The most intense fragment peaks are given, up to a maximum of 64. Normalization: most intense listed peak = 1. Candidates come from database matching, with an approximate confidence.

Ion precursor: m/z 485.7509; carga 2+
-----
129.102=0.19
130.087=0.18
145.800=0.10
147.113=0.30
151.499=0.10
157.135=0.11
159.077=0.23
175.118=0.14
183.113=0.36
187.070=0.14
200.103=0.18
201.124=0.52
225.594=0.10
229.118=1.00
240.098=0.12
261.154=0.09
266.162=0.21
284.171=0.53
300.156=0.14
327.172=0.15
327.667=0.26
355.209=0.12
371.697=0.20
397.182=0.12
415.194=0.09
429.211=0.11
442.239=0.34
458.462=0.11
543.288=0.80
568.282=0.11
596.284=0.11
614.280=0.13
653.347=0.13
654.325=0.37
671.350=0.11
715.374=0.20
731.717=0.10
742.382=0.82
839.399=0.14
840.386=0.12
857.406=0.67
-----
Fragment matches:
| m/z | ion |
|---|---|
| 129.102 | y1-18 |
| 130.087 | y1-17 |
| 147.113 | y1 |
| 159.077 | int(SA) |
| 187.070 | int(DA) |
| 200.103 | int(AQ) |
| 201.124 | a2 |
| 229.118 | b2 |
| 266.162 | y2-18 |
| 284.171 | y2 |
| 300.156 | b3 |
| 327.172 | y6-18^2+ |
| 327.667 | y6-17^2+ |
| 355.209 | y3 |
| 371.697 | y7^2+ |
| 397.182 | int(TSAH) |
| 429.211 | y8^2+ |
| 442.239 | y4 |
| 543.288 | y5 |
| 654.325 | y6-17 |
| 671.350 | y6 |
| 742.382 | y7 |
| 839.399 | y8-18 |
| 840.386 | y8-17 |
| 857.406 | y8 |
Assignment: LDAQTSAHK (secure, 99%)
Mods: none | Molecular formula: C40H67N13O15 | Mass error: -0.7 ppm | Intensity explained: 79% | Bonds covered: 8 of 8 | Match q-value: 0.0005 | Protein: Biotin carboxylase (lpg1829, Q5ZUG9) | Neutral mass: 969.487 Da | Order taken from the database: none

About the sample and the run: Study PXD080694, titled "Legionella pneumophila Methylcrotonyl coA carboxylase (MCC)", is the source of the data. Species in the dataset: Legionella pneumophila subsp. pneumophila and Legionella pneumophila subsp. pneumophila str. Philadelphia 1. Sample conditions: strain: Philadelphia 1 (ATCC 33152); extract: StrepXT affinity purification, SDS-PAGE gel band. The digesting enzyme was trypsin. Instrument used: Orbitrap Exploris 240.